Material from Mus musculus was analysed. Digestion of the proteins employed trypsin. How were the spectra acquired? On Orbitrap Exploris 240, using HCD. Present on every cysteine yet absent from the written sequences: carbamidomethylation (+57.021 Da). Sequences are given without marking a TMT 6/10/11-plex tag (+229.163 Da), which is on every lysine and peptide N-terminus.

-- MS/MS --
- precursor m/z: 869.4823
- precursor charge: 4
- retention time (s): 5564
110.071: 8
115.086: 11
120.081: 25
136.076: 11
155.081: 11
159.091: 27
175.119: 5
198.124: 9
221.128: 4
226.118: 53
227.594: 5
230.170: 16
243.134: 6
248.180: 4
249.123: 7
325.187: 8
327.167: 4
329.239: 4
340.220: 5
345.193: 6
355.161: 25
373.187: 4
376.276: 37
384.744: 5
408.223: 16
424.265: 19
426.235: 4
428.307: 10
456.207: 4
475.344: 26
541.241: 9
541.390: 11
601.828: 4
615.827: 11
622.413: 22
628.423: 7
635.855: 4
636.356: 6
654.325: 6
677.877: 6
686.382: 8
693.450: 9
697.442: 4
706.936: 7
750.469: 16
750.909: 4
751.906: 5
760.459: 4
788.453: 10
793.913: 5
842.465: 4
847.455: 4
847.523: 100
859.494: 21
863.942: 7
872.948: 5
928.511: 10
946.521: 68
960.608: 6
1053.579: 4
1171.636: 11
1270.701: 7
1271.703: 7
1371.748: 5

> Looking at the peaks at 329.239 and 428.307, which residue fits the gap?
The difference is 99.068, which corresponds to valine (V), residue mass 99.068.

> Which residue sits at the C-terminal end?
Lysine, symbol K.

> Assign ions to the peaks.
847.52 y6, 946.52 b7, 226.12 internal PQ, 376.28 y1, 159.09 Imm-W, 475.34 y2, 120.08 Imm-F, 355.16 internal PQE, 622.41 y3, 859.49 b6, 424.27 y6++, 750.47 y5, 230.17 intact tag, 1171.64 b9, 155.08 internal PG, 541.39 b3, 788.45 b5, 928.51 b7-H2O, 428.31 b2, 541.24 internal PQEW, 693.45 y4, 198.12 internal PQ-CO, 325.19 internal PQV, 628.42 b4, 1271.70 b10 isotope, 1270.70 b10, 249.12 internal TF, 960.61 y7, 654.33 internal PQEWL, 243.13 internal LE, 1371.75 b11, 221.13 internal TF-CO, 456.21 internal TPQE, 373.19 internal PGAF, 327.17 internal TPQ, 426.24 internal PQVT, 329.24 b1, 760.46 a5

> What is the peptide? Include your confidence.
VVLSCASPQVTFLELTPQEWLPGAFVK [99%]